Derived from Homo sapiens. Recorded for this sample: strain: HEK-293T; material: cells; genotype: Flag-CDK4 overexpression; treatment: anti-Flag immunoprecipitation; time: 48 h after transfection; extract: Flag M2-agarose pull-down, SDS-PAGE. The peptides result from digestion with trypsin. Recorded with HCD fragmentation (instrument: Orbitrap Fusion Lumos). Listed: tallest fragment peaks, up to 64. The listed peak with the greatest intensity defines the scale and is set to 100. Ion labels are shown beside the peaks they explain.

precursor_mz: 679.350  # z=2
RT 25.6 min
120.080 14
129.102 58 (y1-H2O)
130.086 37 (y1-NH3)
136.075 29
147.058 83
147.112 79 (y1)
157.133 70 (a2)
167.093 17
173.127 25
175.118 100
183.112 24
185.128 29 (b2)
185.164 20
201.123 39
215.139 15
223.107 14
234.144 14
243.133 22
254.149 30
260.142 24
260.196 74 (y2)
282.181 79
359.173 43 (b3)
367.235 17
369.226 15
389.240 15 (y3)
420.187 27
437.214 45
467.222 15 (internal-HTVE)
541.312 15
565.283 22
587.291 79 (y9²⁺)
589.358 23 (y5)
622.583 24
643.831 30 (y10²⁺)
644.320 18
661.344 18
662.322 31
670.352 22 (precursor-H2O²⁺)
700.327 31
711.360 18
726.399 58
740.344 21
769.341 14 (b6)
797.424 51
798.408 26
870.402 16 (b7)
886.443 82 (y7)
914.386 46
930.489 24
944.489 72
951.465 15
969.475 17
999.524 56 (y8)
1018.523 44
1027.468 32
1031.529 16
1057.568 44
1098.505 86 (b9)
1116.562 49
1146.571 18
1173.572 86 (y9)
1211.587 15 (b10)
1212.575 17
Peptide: ALC(pam)LC(cam)HTVEIK (high, 90%)
PTMs: propionamide on C3 and carbamidomethylation on C5
Elemental formula: C58H100N16O17S2
Calculated monoisotopic mass: 1356.6894 Da
Share of listed intensity explained: 40%
Protein: Phospholipid-transporting ATPase IG (ATP11C, Q8NB49)
Location: 468-478
Observed mass: 1356.685 Da
Residues whose order the peaks leave open: C5-H6